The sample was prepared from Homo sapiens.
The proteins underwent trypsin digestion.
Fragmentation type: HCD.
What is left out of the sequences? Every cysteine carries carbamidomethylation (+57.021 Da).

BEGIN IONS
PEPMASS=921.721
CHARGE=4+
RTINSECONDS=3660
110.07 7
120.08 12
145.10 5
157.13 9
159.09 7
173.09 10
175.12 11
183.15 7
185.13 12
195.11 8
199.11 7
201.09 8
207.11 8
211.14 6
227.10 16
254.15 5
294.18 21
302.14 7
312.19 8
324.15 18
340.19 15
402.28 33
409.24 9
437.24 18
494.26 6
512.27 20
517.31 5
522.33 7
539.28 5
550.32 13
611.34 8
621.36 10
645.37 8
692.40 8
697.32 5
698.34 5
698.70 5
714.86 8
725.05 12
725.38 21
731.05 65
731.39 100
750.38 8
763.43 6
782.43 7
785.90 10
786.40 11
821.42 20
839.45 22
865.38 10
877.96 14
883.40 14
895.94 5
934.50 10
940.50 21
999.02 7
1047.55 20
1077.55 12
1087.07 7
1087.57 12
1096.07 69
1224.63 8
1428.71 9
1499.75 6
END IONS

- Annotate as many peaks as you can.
  m/z 175.12: y1 +R
m/z 402.28: y3 +KV
m/z 517.31: y4 +D
m/z 645.37: y5 +Q
m/z 782.43: y6 +H
m/z 839.45: y7 +G
m/z 940.50: y8 +T
m/z 1077.55: y9 +H
m/z 539.28: y9++
m/z 1224.63: y10 +F
m/z 1428.71: y12 +GF
m/z 714.86: y12++
m/z 1499.75: y13 +A
m/z 750.38: y13++
m/z 785.90: y14++ +A
m/z 821.42: y15++ +A
m/z 877.96: y16++ +L
m/z 934.50: y17++ +L
m/z 999.02: y18++ +E
m/z 1047.55: y19++ +P
m/z 698.70: y19+++
m/z 1096.07: y20++ +P
m/z 731.05: y20+++
m/z 185.13: b2 +LA
m/z 697.32: b6
m/z 883.40: b7 +W
m/z 1087.07: y20-H2O++
m/z 1087.57: y20-NH3++
m/z 254.15: b3-H2O
m/z 865.38: b7-H2O
m/z 157.13: a2
m/z 145.10: internal-TA-CO
m/z 173.09: internal-TA
m/z 183.15: internal-PL-CO
m/z 195.11: internal-PP
m/z 199.11: internal-PE-CO
m/z 201.09: internal-AE
m/z 211.14: internal-PL
m/z 227.10: internal-PE
m/z 294.18: internal-VPP
m/z 302.14: internal-TAE
m/z 312.19: internal-PLT
m/z 324.15: internal-PPE
m/z 340.19: internal-PEL
m/z 437.24: internal-PPEL
m/z 512.27: internal-PLTAE
m/z 550.32: internal-PPELL
m/z 611.34: internal-PLTAEV
m/z 621.36: internal-PPELLA
m/z 110.07: imm. H
m/z 120.08: imm. F
m/z 159.09: imm. W
m/z 731.39: y20+++ M+1
m/z 786.40: y14++ M+1

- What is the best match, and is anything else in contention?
  LASFYDWPLTAEVPPELLAAAGFFHTGHQDKVR
Estimated confidence: very strong, 99%

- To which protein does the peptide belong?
  Baculoviral IAP repeat-containing protein 7 (BIRC7, Q96CA5), residues 91 to 123.

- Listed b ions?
  b2, b6 and b7.